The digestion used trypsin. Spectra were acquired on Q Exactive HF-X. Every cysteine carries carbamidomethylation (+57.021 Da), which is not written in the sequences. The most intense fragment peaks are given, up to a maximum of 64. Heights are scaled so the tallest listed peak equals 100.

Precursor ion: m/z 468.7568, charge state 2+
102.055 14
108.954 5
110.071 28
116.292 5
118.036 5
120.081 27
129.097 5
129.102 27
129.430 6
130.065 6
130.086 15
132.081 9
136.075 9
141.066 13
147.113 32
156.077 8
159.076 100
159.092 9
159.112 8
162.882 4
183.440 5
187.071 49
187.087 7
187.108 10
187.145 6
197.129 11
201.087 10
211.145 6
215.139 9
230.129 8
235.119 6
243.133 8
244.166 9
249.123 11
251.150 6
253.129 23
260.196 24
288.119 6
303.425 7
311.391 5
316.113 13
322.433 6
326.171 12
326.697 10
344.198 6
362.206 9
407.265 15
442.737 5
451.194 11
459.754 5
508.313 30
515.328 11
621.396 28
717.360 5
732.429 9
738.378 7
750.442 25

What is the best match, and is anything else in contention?
DAEITFIK (99%)

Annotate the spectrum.
102.055 E immonium, 120.081 F immonium, 129.102 y1-H2O+, 130.086 y1-NH3+, 147.113 y1+, 159.076 a2+, 187.071 b2+, 187.145 internal IT-CO, 197.129 internal IT-H2O, 201.087 internal AE, 215.139 internal IT, 243.133 internal EI, 249.123 internal TF, 260.196 y2+, 288.119 a3+, 316.113 b3+, 344.198 internal ITF-H2O, 362.206 internal ITF, 407.265 y3+, 459.754 parent-H2O++, 508.313 y4+, 621.396 y5+, 732.429 y6-H2O+, 750.442 y6+

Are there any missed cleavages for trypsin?
No site was missed.

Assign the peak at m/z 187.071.
That peak, m/z 187.071, is b2+: the first 2 residues (DA), charge 1+.